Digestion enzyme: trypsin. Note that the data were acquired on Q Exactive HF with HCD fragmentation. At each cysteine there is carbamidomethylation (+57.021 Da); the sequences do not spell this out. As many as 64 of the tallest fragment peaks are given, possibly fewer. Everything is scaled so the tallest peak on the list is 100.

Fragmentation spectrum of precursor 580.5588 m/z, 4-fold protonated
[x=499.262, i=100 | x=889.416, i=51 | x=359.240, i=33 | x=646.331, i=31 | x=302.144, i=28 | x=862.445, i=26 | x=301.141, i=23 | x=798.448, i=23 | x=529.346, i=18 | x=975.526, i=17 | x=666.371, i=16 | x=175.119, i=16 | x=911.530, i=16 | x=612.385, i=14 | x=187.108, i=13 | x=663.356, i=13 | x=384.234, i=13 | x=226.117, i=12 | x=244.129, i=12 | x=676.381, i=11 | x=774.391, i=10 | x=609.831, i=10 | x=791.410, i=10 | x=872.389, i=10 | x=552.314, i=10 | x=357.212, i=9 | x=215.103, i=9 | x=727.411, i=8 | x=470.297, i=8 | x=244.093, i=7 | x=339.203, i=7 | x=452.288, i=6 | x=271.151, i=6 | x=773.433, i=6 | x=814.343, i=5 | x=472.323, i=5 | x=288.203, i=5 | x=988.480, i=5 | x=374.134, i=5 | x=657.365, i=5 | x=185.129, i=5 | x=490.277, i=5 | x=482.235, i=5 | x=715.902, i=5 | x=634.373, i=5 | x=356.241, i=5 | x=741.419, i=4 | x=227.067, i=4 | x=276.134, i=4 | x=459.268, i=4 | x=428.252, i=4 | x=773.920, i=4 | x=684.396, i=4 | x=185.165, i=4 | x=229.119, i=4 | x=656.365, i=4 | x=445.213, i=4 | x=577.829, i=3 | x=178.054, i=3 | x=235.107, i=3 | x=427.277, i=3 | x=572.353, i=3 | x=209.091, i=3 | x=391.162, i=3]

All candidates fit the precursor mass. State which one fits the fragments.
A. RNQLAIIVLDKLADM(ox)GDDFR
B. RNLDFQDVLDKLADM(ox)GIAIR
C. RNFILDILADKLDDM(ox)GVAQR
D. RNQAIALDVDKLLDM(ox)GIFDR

Answer: B (RNLDFQDVLDKLADM(ox)GIAIR).

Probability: 99%
Assignments:
| m/z | ion |
|---|---|
| 175.12 | y1+ |
| 185.13 | internal-LA |
| 187.11 | internal-DV-CO |
| 215.10 | internal-DV |
| 229.12 | internal-LD |
| 244.09 | internal-QD |
| 244.13 | internal-DK |
| 271.15 | b2+ |
| 276.13 | internal-FQ |
| 288.20 | y2+ |
| 356.24 | a3+ |
| 357.21 | internal-LDK |
| 359.24 | y3+ |
| 384.23 | b3+ |
| 391.16 | internal-DFQ |
| 428.25 | internal-DKLA |
| 445.21 | b7++ |
| 470.30 | internal-LDKL |
| 472.32 | y4+ |
| 482.24 | b4-NH3+ |
| 499.26 | b4+ |
| 529.35 | y5+ |
| 552.31 | y10++ |
| 577.83 | y11-CH4SO++ |
| 609.83 | y11++ |
| 612.39 | y6-CH4SO+ |
| 634.37 | y12-CH4SO++ |
| 646.33 | b5+ |
| 657.37 | y12-H2O++ |
| 666.37 | y12++ |
| 676.38 | y6+ |
| 715.90 | y13++ |
| 727.41 | y7-CH4SO+ |
| 774.39 | b6+ |
| 791.41 | y7+ |
| 798.45 | y8-CH4SO+ |
| 862.45 | y8+ |
| 872.39 | b7-NH3+ |
| 889.42 | b7+ |
| 911.53 | y9-CH4SO+ |
| 975.53 | y9+ |
| 988.48 | b8+ |